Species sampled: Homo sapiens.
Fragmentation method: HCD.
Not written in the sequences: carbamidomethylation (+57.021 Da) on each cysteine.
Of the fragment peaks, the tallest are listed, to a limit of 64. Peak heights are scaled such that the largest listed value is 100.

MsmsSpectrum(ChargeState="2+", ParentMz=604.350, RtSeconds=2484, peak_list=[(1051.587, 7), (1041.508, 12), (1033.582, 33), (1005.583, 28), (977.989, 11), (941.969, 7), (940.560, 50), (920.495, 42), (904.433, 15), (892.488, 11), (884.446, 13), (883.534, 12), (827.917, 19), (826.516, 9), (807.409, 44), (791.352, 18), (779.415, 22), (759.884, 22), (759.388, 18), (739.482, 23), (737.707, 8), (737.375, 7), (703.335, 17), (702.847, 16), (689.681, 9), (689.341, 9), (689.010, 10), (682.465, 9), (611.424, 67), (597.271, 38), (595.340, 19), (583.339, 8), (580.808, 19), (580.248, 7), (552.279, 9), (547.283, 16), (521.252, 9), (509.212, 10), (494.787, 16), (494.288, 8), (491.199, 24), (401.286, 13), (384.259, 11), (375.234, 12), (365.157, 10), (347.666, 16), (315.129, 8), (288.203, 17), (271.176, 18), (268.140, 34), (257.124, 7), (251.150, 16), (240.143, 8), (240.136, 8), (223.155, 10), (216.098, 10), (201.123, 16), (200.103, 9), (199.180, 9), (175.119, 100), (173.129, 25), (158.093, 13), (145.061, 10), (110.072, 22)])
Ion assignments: 145.061 int(GS) | 158.093 y1-NH3 | 175.119 y1 | 216.098 int(SGA) | 240.143 a2 | 268.140 b2 | 271.176 y2-NH3 | 288.203 y2 | 347.666 b8²⁺ | 365.157 b4-NH3 | 384.259 y3-NH3 | 401.286 y3 | 509.212 b6-NH3 | 580.248 b7-NH3 | 595.340 p-H2O²⁺ | 597.271 b7 | 611.424 y5 | 682.465 y6 | 739.482 y7 | 779.415 a9 | 807.409 b9 | 826.516 y8 | 883.534 y9 | 920.495 b10 | 940.560 y10 | 1005.583 a11 | 1033.582 b11
First choice: [Gln->pyro-Glu]-QRGGSGAPILLR
Confidence: very strong, 99%
Runners-up: -
PTMs: cyclisation to pyroglutamate on the N-terminus
Chemical formula: C52H90N18O15
From protein: Persulfide dioxygenase ETHE1, mitochondrial (ETHE1, O95571)
Protein positions: 15-26
Protein's organism: Homo sapiens
Precursor neutral mass: 1206.685 Da